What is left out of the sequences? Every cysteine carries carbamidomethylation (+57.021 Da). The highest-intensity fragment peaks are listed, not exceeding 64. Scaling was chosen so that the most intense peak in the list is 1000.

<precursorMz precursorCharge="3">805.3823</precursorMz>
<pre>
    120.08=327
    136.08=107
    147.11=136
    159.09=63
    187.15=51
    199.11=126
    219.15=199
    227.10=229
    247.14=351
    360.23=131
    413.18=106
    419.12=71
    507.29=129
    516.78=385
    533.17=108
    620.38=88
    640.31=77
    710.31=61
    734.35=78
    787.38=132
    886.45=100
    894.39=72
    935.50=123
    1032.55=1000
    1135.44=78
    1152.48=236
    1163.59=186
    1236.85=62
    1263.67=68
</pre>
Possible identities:
1) VFIMENCEEVMPEWLNFVK - 99%
Modified residues: only the fixed ones
Mass error: +3.9 ppm
Bonds covered: 11 of 18
Stretches of unproven order: V1-F2, M4-N6, E13-W14, N16-V18
Explained peaks: imm(F) 120.08; y1 147.11; imm(W) 159.09; internal PE-CO 199.11; a2 219.15; internal PE 227.10; b2 247.14; b3 360.23; internal PEW 413.18; internal CEE 419.12; y4 507.29; y8^2+ 516.78; internal ENCE 533.17; y5 620.38; internal PEWLN 640.31; b6 734.35; internal PEWLNF 787.38; b7 894.39; y7 935.50; y8 1032.55; b9-NH3 1135.44; b9 1152.48; y9 1163.59

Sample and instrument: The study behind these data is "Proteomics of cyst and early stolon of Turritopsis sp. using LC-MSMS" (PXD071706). Proteomic comparison of mechanical injury-induced cysts and early stolons of the immortal jellyfish Turritopsis sp., focusing on extracellular signal sensing and translation initiation. Three biological replicates of each stage were analysed label-free. Conditions of this sample: organism: Turritopsis sp; material: cyst; treatment: mechanical injury. Proteolysis was carried out with trypsin. Note that the data were acquired on LTQ Orbitrap with HCD fragmentation.